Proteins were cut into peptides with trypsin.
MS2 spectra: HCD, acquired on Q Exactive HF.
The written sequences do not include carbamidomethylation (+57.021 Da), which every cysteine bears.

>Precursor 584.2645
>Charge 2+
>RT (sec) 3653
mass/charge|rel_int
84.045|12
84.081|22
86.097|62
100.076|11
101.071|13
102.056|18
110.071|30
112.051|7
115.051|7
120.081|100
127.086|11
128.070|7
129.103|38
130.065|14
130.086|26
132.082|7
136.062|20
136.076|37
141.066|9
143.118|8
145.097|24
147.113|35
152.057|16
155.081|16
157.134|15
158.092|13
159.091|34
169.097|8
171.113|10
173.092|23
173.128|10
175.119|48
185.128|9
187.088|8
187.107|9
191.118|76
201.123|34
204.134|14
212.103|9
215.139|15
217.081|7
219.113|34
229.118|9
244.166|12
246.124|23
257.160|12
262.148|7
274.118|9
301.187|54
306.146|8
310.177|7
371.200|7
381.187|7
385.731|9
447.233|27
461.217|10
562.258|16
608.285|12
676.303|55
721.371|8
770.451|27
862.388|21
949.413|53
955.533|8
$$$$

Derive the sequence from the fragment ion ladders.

With a charge of 2+, the precursor at m/z 584.2645 amounts to 1166.514 Da as a neutral molecule.

The y series goes from the C-terminus, and its starting value is water plus a proton (19.018):
y1 175.119: +156.101 = R
y2 262.148: +87.029 = S
y4 447.233: +185.085 = possibly A + N, or G + Q (order not shown)
y5 562.258: +115.025 = D
y6 676.303: +114.045 = N
y7 862.388: +186.085 = W
y8 949.413: +87.025 = S
From the last y ion to the intact peptide (MH+): 218.11 = possibly A + F (order not shown)

b ladder as read from the N-terminus, with a proton (1.007) as the base:
b2 219.113: +218.106 = possibly A + F (order not shown)
b3 306.146: +87.033 = S

From these steps alone: [gap 218.106]SWND[gap 185.085]SR.

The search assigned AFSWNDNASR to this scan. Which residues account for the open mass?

- AF: calculated 218.106, observed 218.106
- NA: calculated 185.080, observed 185.085
The peptide's calculated mass is 1166.510 Da.

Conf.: 99%
Matched peaks: 120.08 imm(F) | 191.12 a2 | 676.30 y6 | 949.41 y8 | 175.12 y1 | 159.09 imm(W) | 219.11 b2 | 447.23 y4 | 862.39 y7 | 562.26 y5 | 158.09 y1-NH3 | 306.15 b3 | 262.15 y2
Probably co-isolated: ATGSEIFCPGK, charge 2, m/z 583.78; its peaks: 147.11 y1 | 173.09 b2 | 204.13 y2 | 301.19 y3 | 461.22 y4 | 608.29 y5 | 721.37 y6